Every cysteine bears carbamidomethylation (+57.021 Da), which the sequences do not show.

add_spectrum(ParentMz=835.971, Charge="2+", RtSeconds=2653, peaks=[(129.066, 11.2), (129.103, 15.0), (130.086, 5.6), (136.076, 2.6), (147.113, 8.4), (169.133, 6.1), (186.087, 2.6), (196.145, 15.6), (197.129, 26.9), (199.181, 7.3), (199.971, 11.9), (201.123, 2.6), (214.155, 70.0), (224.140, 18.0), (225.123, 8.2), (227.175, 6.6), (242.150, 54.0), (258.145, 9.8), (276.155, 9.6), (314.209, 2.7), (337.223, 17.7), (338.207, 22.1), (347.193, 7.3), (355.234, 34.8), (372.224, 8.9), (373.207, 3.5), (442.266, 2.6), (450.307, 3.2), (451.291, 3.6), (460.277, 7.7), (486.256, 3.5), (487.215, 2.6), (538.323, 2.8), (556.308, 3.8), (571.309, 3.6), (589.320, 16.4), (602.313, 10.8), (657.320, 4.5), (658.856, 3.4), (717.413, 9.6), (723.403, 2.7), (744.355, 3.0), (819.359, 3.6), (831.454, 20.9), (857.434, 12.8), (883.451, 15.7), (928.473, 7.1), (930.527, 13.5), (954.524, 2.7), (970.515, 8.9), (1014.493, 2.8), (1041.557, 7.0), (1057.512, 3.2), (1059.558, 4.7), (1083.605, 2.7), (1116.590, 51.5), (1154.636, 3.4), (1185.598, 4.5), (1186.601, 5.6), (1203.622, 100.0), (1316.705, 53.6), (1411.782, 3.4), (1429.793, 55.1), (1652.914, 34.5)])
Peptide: QILLSGEVNKELAEK - 85%; QIILSGEVNKELAEK - 10%
Modified residues: none
Theoretical neutral mass: 1669.9251 Da
Explained intensity: 77%
Observed mass: 1669.927 Da
Residues whose order the peaks leave open: Q1-I2
Fragment ions for the leading candidate: {"y1-H2O": 129.103, "y1-NH3": 130.086, "y1": 147.113, "internal-IL-CO": 199.181, "internal-LS": 201.123, "a2": 214.155, "b2-H2O": 224.140, "b2-NH3": 225.123, "internal-IL": 227.175, "b2": 242.150, "y2-H2O": 258.145, "y2": 276.155, "internal-LLS": 314.209, "b3-H2O": 337.223, "b3-NH3": 338.207, "y3": 347.193, "b3": 355.234, "y4-H2O": 442.266, "b4-H2O": 450.307, "b4-NH3": 451.291, "y4": 460.277, "b5-NH3": 538.323, "y5-H2O": 571.309, "y5": 589.320, "y11^2": 602.313, "y12^2": 658.856, "y6": 717.413, "b7-H2O": 723.403, "y7": 831.454, "y8": 930.527, "b9": 954.524, "y9-H2O": 1041.557, "y9": 1059.558, "y10": 1116.590, "y11-NH3": 1186.601, "y11": 1203.622, "y12": 1316.705, "y13-H2O": 1411.782, "y13": 1429.793}

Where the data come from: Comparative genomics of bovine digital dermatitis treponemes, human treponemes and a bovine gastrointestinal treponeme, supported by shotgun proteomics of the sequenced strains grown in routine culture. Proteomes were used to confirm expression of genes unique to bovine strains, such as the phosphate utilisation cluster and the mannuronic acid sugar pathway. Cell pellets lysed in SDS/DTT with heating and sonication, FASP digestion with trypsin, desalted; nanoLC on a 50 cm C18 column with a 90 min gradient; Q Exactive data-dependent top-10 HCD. Sample details: organism: Treponema phagedenis; material: cell pellet. Digestion was done with trypsin. Data acquired on Q Exactive.